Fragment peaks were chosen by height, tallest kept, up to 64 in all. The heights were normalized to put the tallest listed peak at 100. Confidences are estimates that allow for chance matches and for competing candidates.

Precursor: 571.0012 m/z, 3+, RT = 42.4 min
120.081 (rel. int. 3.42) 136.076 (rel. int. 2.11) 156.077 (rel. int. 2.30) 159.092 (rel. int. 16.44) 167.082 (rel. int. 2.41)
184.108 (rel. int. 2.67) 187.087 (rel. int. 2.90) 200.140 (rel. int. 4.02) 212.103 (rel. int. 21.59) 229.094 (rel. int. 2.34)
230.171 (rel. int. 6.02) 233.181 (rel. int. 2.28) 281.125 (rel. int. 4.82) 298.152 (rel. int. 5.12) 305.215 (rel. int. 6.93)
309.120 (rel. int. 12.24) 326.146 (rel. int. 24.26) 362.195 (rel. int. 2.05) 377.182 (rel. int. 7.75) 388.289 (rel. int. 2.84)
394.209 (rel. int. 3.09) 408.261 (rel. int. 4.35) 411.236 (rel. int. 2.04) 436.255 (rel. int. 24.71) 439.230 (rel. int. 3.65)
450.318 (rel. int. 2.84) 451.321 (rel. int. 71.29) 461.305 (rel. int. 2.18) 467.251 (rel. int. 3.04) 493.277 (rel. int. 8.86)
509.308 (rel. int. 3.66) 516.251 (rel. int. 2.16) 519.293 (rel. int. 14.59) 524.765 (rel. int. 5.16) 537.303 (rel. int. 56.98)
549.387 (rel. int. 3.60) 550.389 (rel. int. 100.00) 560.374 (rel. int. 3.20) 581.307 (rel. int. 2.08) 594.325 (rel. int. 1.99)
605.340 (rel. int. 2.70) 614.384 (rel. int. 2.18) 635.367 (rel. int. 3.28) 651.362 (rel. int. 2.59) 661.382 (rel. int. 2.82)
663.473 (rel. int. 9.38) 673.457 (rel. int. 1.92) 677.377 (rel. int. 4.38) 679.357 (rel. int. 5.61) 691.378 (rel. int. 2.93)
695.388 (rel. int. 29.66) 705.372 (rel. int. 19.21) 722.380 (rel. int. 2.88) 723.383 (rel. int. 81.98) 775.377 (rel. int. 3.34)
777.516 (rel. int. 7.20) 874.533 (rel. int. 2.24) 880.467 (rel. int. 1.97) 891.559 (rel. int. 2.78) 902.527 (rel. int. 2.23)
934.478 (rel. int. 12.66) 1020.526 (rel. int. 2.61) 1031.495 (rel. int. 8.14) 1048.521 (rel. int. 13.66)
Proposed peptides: {"[TMTpro]-MTWPNNIVK[TMTpro]": 0.99}
Mods: a TMTpro tag on the N-terminus and a TMTpro tag on K9; Calculated monoisotopic mass: 1709.9784 Da; Precursor error: +2.0 ppm; Bond coverage: 8 of 8; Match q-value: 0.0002; From protein: Set1/Ash2 histone methyltransferase complex subunit ASH2 (Ash2l, Q91X20); Residues: 212-220; Order not shown by the fragments: none
Peak identities:
120.081 (rel. int. 3.42)[?] 136.076 (rel. int. 2.11)[?] 156.077 (rel. int. 2.30)[?] 159.092 (rel. int. 16.44)[imm W] 167.082 (rel. int. 2.41)[?]
184.108 (rel. int. 2.67)[PN-CO internal] 187.087 (rel. int. 2.90)[?] 200.140 (rel. int. 4.02)[?] 212.103 (rel. int. 21.59)[PN internal] 229.094 (rel. int. 2.34)[NN internal]
230.171 (rel. int. 6.02)[?] 233.181 (rel. int. 2.28)[?] 281.125 (rel. int. 4.82)[?] 298.152 (rel. int. 5.12)[?] 305.215 (rel. int. 6.93)[cleaved tag]
309.120 (rel. int. 12.24)[?] 326.146 (rel. int. 24.26)[PNN internal] 362.195 (rel. int. 2.05)[?] 377.182 (rel. int. 7.75)[?] 388.289 (rel. int. 2.84)[?]
394.209 (rel. int. 3.09)[?] 408.261 (rel. int. 4.35)[a1] 411.236 (rel. int. 2.04)[?] 436.255 (rel. int. 24.71)[b1] 439.230 (rel. int. 3.65)[PNNI internal]
450.318 (rel. int. 2.84)[?] 451.321 (rel. int. 71.29)[y1] 461.305 (rel. int. 2.18)[?] 467.251 (rel. int. 3.04)[?] 493.277 (rel. int. 8.86)[?]
509.308 (rel. int. 3.66)[a2] 516.251 (rel. int. 2.16)[?] 519.293 (rel. int. 14.59)[b2-H2O] 524.765 (rel. int. 5.16)[?] 537.303 (rel. int. 56.98)[b2]
549.387 (rel. int. 3.60)[?] 550.389 (rel. int. 100.00)[y2] 560.374 (rel. int. 3.20)[?] 581.307 (rel. int. 2.08)[?] 594.325 (rel. int. 1.99)[?]
605.340 (rel. int. 2.70)[?] 614.384 (rel. int. 2.18)[?] 635.367 (rel. int. 3.28)[?] 651.362 (rel. int. 2.59)[?] 661.382 (rel. int. 2.82)[?]
663.473 (rel. int. 9.38)[y3] 673.457 (rel. int. 1.92)[?] 677.377 (rel. int. 4.38)[?] 679.357 (rel. int. 5.61)[?] 691.378 (rel. int. 2.93)[?]
695.388 (rel. int. 29.66)[a3] 705.372 (rel. int. 19.21)[b3-H2O] 722.380 (rel. int. 2.88)[?] 723.383 (rel. int. 81.98)[b3] 775.377 (rel. int. 3.34)[?]
777.516 (rel. int. 7.20)[y4] 874.533 (rel. int. 2.24)[y5-NH3] 880.467 (rel. int. 1.97)[?] 891.559 (rel. int. 2.78)[y5] 902.527 (rel. int. 2.23)[?]
934.478 (rel. int. 12.66)[b5] 1020.526 (rel. int. 2.61)[a6] 1031.495 (rel. int. 8.14)[b6-NH3] 1048.521 (rel. int. 13.66)[b6]

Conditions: The sample is from Mus musculus. Experimental condition: multiplex: pooled TMTpro-16plex channels of mixed experimental conditions. The proteins underwent trypsin digestion. Acquisition details: instrument Orbitrap Eclipse, fragmentation HCD.